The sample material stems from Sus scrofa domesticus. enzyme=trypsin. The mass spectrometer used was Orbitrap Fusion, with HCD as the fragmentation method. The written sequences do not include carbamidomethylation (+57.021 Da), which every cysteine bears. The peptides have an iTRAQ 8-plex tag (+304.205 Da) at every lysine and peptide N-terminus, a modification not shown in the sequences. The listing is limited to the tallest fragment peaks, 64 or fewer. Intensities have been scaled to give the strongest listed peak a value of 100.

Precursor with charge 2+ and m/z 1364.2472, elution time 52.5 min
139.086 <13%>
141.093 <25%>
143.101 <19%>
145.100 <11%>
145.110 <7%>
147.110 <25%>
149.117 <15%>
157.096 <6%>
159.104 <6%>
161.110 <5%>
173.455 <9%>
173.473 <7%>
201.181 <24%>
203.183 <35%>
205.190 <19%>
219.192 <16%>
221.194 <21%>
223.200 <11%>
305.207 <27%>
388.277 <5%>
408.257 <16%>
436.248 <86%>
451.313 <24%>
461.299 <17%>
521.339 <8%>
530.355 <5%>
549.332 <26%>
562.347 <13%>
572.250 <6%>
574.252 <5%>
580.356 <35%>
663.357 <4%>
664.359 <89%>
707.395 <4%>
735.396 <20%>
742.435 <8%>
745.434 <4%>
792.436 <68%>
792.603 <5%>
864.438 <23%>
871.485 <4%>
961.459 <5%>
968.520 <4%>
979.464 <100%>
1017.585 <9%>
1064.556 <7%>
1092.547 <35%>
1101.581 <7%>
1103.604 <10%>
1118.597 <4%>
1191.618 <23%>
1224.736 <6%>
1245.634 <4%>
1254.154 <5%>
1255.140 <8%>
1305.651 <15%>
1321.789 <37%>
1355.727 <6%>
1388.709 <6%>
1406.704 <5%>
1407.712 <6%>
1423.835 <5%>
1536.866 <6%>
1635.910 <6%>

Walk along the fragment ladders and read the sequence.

Precursor: m/z 1364.2472; charge: 2+; neutral mass: 2726.480 Da.

y ladder, starting at 19.018 for water plus a proton, read from the C-terminus:
y1 451.313: +432.295 = K(+304.21)
y2 580.356: +129.043 = E
y4 792.436: +212.080 = maybe D + P; order not shown
y5 1224.736: +432.300 = K(+304.21)
y6 1321.789: +97.053 = P
y8 1536.866: +215.077 = maybe N + T, or Q + S; order not shown
Gap from the last y ion to MH+: 1190.62 = a gap, left open

b series read N-terminus first; origin at a proton (1.007):
b1 436.248: +435.241 = M with the terminal +304.21
b2 549.332: +113.084 = L/I
b3 664.359: +115.027 = D
b4 735.396: +71.037 = A
b5 864.438: +129.042 = E
b6 979.464: +115.026 = D
b7 1092.547: +113.083 = L/I
b8 1191.618: +99.071 = V
b9 1305.651: +114.033 = N
b10 1406.704: +101.053 = T

Combined: MLDAEDLVNTPK<gap 212.080>EK. These steps give only the mass of each gap. I and L are not distinguished.

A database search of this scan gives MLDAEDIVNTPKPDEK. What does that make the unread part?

The gap of 212.080 is PD, calculated 212.080.
The whole peptide comes to 2726.493 Da, against 2726.480 measured.

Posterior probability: 99%
Matched peaks:
- y1 +K, 451.31
- y2 +E, 580.36
- y4 +PD, 792.44
- y5 +K, 1224.74
- y6 +P, 1321.79
- y8 +NT, 1536.87
- b1 +M, 436.25
- b2 +L, 549.33
- b3 +D, 664.36
- b4 +A, 735.40
- b5 +E, 864.44
- b6 +D, 979.46
- b7 +I, 1092.55
- b8 +V, 1191.62
- b9 +N, 1305.65
- b10 +T, 1406.70
- b12(2+) +PK, 968.52
- y2-18, 562.35
- b6-18, 961.46
- b10-18, 1388.71
- a1, 408.26
- a2, 521.34
- a7, 1064.56
- prec-17(2+), 1355.73
- internal PK, 530.36
- internal PKPD, 742.44
- b10 13C, 1407.71